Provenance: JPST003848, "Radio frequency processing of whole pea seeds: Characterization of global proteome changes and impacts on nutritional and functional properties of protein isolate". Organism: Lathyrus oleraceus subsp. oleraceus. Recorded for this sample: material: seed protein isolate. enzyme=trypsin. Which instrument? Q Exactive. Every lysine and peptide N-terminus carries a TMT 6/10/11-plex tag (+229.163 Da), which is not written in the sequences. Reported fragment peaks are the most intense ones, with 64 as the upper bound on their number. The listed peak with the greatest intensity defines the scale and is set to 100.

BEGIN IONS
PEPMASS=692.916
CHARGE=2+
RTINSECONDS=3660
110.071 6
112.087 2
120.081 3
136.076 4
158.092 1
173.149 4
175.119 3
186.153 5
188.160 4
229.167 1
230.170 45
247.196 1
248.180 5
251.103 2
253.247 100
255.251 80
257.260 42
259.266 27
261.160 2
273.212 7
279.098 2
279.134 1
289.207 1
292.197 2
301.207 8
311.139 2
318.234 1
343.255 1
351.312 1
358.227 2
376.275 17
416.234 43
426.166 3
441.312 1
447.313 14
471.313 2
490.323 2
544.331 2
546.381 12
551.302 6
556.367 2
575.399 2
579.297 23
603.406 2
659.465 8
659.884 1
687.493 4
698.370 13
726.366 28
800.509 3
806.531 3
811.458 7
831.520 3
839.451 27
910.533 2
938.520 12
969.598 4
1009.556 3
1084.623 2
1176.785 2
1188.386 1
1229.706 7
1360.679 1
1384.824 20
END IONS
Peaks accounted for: 376.275 y(1)+; 447.313 y(2)+; 546.381 y(3)+; 659.465 y(4)+; 806.531 y(5)+; 969.598 y(6)+; 1084.623 y(7)+; 301.207 b(1)+; 416.234 b(2)+; 579.297 b(3)+; 726.366 b(4)+; 839.451 b(5)+; 938.520 b(6)+; 1009.556 b(7)+; 273.212 a(1)+; 551.302 a(3)+; 698.370 a(4)+; 811.458 a(5)+; 1384.824 p+; 426.166 internal DYF; 120.081 Imm-F; 136.076 Imm-Y; 230.170 whole tag
Candidate peptides:
1. ADYFLVAK | 99%
Theoretical neutral mass: 1383.8168 Da; Share of listed intensity explained: 48%; Cleavages seen: 7 of 7